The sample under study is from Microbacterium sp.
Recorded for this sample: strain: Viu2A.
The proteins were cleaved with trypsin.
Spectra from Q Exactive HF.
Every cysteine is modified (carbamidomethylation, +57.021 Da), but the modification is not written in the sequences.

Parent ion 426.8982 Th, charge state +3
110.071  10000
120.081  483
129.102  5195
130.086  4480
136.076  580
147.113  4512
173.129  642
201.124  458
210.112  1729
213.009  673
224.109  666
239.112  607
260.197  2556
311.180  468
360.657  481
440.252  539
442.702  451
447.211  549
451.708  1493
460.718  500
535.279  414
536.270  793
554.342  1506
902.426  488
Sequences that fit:
1. HTAHDGTVTVLK [confident]
Modifications: none
Formula: C55H91N17O18
Theoretical neutral mass: 1277.6728 Da
Precursor mass error: -0.0 ppm
Precursor neutral mass: 1277.673 Da
Stretches of unproven order: H1-T2, A3-H4, D5-T7, V8-T9
What each peak is: 110.071 -> imm. H, 129.102 -> y1-H2O, 147.113 -> y1, 130.086 -> y1-NH3, 260.197 -> y2, 451.708 -> b9-H2O 2+, 224.109 -> b4 2+, 173.129 -> int(TV-CO), 239.112 -> b2, 447.211 -> b4, 460.718 -> b9 2+, 360.657 -> b7 2+, 201.124 -> int(TV)